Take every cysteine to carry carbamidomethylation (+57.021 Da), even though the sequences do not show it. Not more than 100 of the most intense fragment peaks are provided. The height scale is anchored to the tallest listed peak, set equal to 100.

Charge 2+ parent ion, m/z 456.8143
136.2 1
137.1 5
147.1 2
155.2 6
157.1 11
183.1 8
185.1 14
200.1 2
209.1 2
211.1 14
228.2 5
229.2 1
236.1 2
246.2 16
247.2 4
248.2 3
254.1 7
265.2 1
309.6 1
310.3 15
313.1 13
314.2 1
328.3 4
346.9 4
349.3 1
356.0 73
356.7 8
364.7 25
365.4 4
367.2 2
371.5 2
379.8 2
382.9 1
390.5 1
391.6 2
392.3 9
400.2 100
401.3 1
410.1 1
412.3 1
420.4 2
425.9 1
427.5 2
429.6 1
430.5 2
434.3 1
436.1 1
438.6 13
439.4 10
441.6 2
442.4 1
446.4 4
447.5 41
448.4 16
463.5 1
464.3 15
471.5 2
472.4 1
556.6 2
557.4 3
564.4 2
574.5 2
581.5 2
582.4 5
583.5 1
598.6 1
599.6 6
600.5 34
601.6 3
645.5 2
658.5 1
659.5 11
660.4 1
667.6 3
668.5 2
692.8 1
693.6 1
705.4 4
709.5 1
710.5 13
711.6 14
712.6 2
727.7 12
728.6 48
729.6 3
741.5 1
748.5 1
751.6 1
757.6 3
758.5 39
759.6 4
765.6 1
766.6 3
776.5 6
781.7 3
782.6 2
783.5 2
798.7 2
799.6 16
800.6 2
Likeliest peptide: IAQK(+8.01)PIVK(+8.01)
P(correct): 0.99
Alternatives: none
Modified residues: a heavy SILAC label on K4 and a heavy SILAC label on K8
Monoisotopic mass: 911.6139 Da
Mass error: +0.2 ppm
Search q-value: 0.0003
Observed mass: 911.614 Da
Identified fragments: 155.2: y1; 254.1: y2; 367.2: y3; 464.3: y4; 600.5: y5; 728.6: y6; 799.6: y7; 400.2: y7^2+; 185.1: b2; 313.1: b3; 659.5: b6; 758.5: b7; 137.1: y1-H2O; 582.4: y5-H2O; 710.5: y6-H2O; 157.1: a2; 447.5: prec-H2O^2+; 583.5: y5-H2O iso1; 601.6: y5 iso1; 660.4: b6 iso1; 729.6: y6 iso1; 759.6: b7 iso1; 800.6: y7 iso1

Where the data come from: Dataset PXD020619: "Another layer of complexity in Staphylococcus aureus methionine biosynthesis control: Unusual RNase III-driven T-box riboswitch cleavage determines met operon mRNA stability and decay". This sample is of Staphylococcus aureus subsp. aureus str. Newman origin. The peptides result from digestion with trypsin. For these spectra the fragmentation method was CID. Fragments were measured at unit resolution, so match them within 0.5 m/z.